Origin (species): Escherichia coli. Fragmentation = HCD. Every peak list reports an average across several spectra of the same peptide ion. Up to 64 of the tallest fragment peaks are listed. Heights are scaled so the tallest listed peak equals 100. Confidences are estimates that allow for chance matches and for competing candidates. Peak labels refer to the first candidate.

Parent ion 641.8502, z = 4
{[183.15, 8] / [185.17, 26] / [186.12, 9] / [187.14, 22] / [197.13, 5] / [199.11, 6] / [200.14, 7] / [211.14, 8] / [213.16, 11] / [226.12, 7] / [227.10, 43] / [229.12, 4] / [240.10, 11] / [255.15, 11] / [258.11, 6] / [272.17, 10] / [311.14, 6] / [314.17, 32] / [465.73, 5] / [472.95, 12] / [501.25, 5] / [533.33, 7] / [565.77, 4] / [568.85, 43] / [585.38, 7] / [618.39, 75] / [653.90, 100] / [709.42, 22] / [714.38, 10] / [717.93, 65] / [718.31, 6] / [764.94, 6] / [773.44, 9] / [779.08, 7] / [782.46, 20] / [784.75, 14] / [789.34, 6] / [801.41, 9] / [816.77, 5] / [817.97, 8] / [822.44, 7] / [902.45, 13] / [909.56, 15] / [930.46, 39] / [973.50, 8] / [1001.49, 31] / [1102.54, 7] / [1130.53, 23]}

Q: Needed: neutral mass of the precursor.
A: Computed: 2563.372 Da. Method: (m/z − 1.00728) × 4.

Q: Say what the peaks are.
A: [(272.17, "y2"), (585.38, "y5"), (909.56, "y8"), (533.33, "y9++"), (568.85, "y10++"), (618.39, "y11++"), (653.90, "y12++"), (717.93, "y13++"), (782.46, "y14++"), (817.97, "y15++"), (784.75, "y21+++"), (822.44, "y22+++"), (213.16, "b2"), (714.38, "b6"), (801.41, "b7"), (930.46, "b8"), (465.73, "b8++"), (1001.49, "b9"), (501.25, "b9++"), (1130.53, "b10"), (565.77, "b10++"), (255.15, "y2-NH3"), (709.42, "y13-NH3++"), (185.17, "a2"), (973.50, "a9"), (1102.54, "a10"), (183.15, "int(IP-CO)"), (211.14, "int(IP)"), (226.12, "int(PQ)"), (240.10, "int(EQ-H2O)"), (258.11, "int(EQ)")]

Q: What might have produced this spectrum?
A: VLSREESEAEQAVARPQVTVIPR
ID confidence: 99%
Next best: -

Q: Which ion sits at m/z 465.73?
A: m/z 465.73 = b8++; the first 8 residues (VLSREESE), charge 2+.

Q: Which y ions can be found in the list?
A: y2, y5, y8, y9, y10, y11, y12, y13, y14, y15, y21 and y22.